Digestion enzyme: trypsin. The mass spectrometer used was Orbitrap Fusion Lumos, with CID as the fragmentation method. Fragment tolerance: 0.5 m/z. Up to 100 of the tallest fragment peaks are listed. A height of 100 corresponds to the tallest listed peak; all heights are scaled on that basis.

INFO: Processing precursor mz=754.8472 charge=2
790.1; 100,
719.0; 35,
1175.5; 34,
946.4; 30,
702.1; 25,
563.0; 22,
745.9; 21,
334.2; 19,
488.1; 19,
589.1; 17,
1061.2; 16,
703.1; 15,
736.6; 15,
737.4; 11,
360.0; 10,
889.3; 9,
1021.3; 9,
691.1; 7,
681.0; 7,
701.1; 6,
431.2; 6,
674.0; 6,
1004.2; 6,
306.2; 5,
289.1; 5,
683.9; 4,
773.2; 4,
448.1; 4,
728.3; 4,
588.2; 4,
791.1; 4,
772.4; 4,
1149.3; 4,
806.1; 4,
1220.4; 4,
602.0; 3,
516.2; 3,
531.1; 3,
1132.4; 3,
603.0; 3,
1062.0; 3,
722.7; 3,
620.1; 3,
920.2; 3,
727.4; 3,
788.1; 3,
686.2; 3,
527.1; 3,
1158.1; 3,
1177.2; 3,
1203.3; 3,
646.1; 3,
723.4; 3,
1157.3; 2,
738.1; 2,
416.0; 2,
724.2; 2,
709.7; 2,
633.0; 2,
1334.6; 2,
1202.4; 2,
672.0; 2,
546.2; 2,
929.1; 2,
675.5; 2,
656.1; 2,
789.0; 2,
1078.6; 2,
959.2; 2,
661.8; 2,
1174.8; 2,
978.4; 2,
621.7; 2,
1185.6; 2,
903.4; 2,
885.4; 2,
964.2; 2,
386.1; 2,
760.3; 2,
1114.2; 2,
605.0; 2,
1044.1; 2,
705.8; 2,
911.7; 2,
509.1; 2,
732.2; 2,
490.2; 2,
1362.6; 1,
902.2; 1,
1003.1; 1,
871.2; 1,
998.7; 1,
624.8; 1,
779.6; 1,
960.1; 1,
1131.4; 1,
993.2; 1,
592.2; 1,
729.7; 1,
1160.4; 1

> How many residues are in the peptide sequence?
14 residues.

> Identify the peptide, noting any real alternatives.
FWNDGVSNTGAANR 99%

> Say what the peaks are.
m/z 289.1: y2
m/z 360.0: y3
m/z 488.1: y5
m/z 589.1: y6
m/z 790.1: y8
m/z 889.3: y9
m/z 946.4: y10
m/z 531.1: y11 2+
m/z 1175.5: y12
m/z 588.2: y12 2+
m/z 334.2: b2
m/z 448.1: b3
m/z 563.0: b4
m/z 620.1: b5
m/z 719.0: b6
m/z 806.1: b7
m/z 920.2: b8
m/z 1021.3: b9
m/z 1149.3: b11
m/z 1220.4: b12
m/z 686.2: y7-NH3
m/z 773.2: y8-NH3
m/z 1157.3: y12-H2O
m/z 546.2: b4-NH3
m/z 602.0: b5-H2O
m/z 701.1: b6-H2O
m/z 702.1: b6-NH3
m/z 788.1: b7-H2O
m/z 1004.2: b9-NH3
m/z 1132.4: b11-NH3
m/z 1202.4: b12-H2O
m/z 1203.3: b12-NH3
m/z 691.1: a6
m/z 1061.2: y11 or b10-NH3
m/z 745.9: precursor-H2O 2+
m/z 789.0: b7-H2O isotope
m/z 791.1: y8 isotope

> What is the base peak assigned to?
It is y8 at m/z 790.1: the last 8 residues (SNTGAANR), charge 1+.